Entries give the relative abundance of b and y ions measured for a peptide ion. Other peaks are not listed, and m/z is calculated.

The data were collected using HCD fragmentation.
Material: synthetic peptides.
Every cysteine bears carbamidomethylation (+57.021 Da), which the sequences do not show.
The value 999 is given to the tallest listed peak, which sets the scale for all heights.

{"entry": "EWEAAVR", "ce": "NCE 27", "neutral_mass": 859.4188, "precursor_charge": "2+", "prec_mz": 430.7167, "Mz": [175.1190,274.1874,316.1292,345.2245,366.1954,416.2616,545.3042,731.3835], "int": [240,230,50,490,20,949,999,20], "annotation": ["y1","y2","b2","y3","y6(2+)","y4","y5","y6"]}

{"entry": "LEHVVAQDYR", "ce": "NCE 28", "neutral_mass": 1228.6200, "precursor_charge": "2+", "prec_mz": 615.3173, "Mz": [175.1190,243.1339,338.1823,380.1928,453.2092,479.2613,494.2540,558.7753,578.3297,581.2678,649.3668,652.3049,751.3734,777.4254,850.4418,892.4523,987.5007,1116.5432], "int": [60,50,889,689,40,340,999,130,170,100,70,430,949,20,529,150,130,10], "annotation": ["y1","b2","y2","b3","y3","b4","y8(2+)","y9(2+)","b5","y4","b6","y5","y6","b7","y7","b8","y8","y9"]}

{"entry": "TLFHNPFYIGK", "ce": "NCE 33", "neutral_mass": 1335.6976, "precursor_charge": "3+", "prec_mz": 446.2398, "Mz": [147.1128,204.1343,215.1390,307.1583,317.2183,362.7050,480.2816,488.2560,499.2664,561.7902,567.2925,613.3093,627.3501,710.3621,724.4028,838.4457,857.4304,975.5047], "int": [220,999,190,50,480,120,579,410,90,140,20,340,180,40,599,340,30,50], "annotation": ["y1","y2","b2","b5(2+)","y3","y6(2+)","y4","y8(2+)","b4","y9(2+)","b9(2+)","b5","y5","b6","y6","y7","b7","y8"]}

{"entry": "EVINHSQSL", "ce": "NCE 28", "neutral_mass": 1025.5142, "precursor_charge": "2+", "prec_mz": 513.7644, "Mz": [110.0706,132.1019,219.1339,229.1183,342.2024,347.1925,399.7089,404.7010,434.2245,448.2170,571.2834,593.3042,680.3362,685.3264,798.4105,808.3948,895.4268,897.4789], "int": [21,547,999,368,21,21,95,32,42,63,116,53,95,294,589,210,126,21], "annotation": ["imm H","y1","y2","b2","b3","y3","y7(2+)","b7(2+)","y4","b8(2+)","y5","b5","b6","y6","y7","b7","b8","y8"]}

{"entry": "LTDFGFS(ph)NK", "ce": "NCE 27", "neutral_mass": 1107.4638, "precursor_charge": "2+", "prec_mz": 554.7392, "Mz": [147.1128,215.1390,261.1557,330.1660,390.1598,428.1541,477.2344,632.2440,681.3243,779.3124,894.3394,995.3870], "int": [280,929,220,440,90,130,180,420,519,470,999,599], "annotation": ["y1","b2","y2","b3","y6(2+)","y3","b4","y5","b6","y6","y7","y8"]}

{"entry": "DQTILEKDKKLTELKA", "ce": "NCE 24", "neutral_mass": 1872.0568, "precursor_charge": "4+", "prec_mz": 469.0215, "Mz": [244.0928,331.2340,345.1405,391.9116,401.7553,434.9258,465.8028,472.6205,510.3152,523.3162,543.9977,561.3243,586.6839,587.3637,595.3436,651.8850,674.4083,708.4271], "int": [180,20,10,30,10,10,110,90,110,10,999,20,20,30,10,20,10,90], "annotation": ["b2","y3","b3","y10(3+)","y7(2+)","y11(3+)","y8(2+)","y12(3+)","y13(3+)","y9(2+)","y14(3+)","y5","y15(3+)","y10(2+)","b15(3+)","y11(2+)","y6","y12(2+)"]}

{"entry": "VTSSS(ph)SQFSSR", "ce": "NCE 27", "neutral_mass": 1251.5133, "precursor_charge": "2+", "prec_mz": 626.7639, "Mz": [175.1190,201.1234,262.1510,288.1554,349.1830,375.1874,483.1898,496.2514,526.7059,577.2297,624.3100,711.3420,757.2764,878.3404,904.3448,965.3724,1052.4044,1153.4521], "int": [50,639,130,30,350,20,50,410,360,470,160,270,40,230,20,210,999,170], "annotation": ["y1","b2","y2","b3","y3","b4","y8(2+)","y4","y9(2+)","y10(2+)","y5","y6","b7","y7","b8","y8","y9","y10"]}

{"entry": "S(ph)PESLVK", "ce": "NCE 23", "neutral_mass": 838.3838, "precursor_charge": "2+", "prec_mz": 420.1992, "Mz": [147.1128,246.1812,265.0584,336.7000,359.2653,446.2973,575.3399,672.3926], "int": [190,70,10,999,40,250,370,719], "annotation": ["y1","y2","b2","y6(2+)","y3","y4","y5","y6"]}

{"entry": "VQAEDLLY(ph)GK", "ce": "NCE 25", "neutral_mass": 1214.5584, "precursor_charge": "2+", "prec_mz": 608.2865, "Mz": [147.1128,204.1343,228.1343,299.1714,428.2140,447.1639,543.2409,558.7523,560.2480,656.3250,673.3320,769.4091,788.3590,917.4016,988.4387], "int": [10,50,500,110,30,160,20,120,120,20,90,10,130,130,999], "annotation": ["y1","y2","b2","b3","b4","y3","b5","y9(2+)","y4","b6","y5","b7","y6","y7","y8"]}

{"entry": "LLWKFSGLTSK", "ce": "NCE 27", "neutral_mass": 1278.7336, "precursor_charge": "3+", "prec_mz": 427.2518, "Mz": [147.1128,227.1754,234.1448,335.1925,434.2504,448.2766,505.2980,527.2900,583.8320,592.3301,739.3985,832.4716,867.4935,1053.5728], "int": [60,180,80,130,230,30,190,789,400,240,999,30,350,20], "annotation": ["y1","b2","y2","y3","y8(2+)","y4","y5","y9(2+)","y10(2+)","y6","y7","b7","y8","y9"]}

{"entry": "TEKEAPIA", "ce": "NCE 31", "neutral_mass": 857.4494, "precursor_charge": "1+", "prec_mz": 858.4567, "Mz": [231.0975,300.1918,359.1925,371.2289,488.2351,559.2722,628.3665,656.3250,769.4091], "int": [90,290,130,200,420,999,140,110,140], "annotation": ["b2","y3","b3","y4","b4","b5","y6","b6","b7"]}

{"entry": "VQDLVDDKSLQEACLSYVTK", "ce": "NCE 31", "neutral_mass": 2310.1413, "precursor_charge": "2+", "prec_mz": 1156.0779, "Mz": [147.1128,228.1343,248.1605,343.1612,347.2289,456.2453,510.2922,555.3137,597.3243,670.3406,710.4083,785.3676,870.4390,941.4761,985.0010,1000.4946,1070.5187,1198.5773,1311.6613,1398.6934,1526.7883,1641.8153,1756.8422,1855.9106], "int": [180,360,529,999,210,509,200,180,370,150,120,140,240,190,120,170,200,320,160,350,170,120,160,110], "annotation": ["y1","b2","y2","b3","y3","b4","y4","b5","y5","b6","y6","b7","y7","y8","y17(2+)","b9","y9","y10","y11","y12","y13","y14","y15","y16"]}

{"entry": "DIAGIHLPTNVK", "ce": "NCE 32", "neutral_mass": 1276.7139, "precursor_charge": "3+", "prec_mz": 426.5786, "Mz": [147.1128,229.1183,246.1812,279.6659,300.1554,360.2242,404.7374,461.2718,489.7902,525.3087,558.3246,671.4086,808.4676], "int": [290,230,100,20,20,100,480,110,100,460,999,360,130], "annotation": ["y1","b2","y2","y5(2+)","b3","y3","y7(2+)","y4","y9(2+)","y10(2+)","y5","y6","y7"]}

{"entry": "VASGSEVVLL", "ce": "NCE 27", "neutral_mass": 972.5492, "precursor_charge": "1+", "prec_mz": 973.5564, "Mz": [245.1860,315.1663,402.1983,531.2409,630.3093,729.3777,842.4618], "int": [30,20,40,589,999,589,230], "annotation": ["y2","b4","b5","b6","b7","b8","b9"]}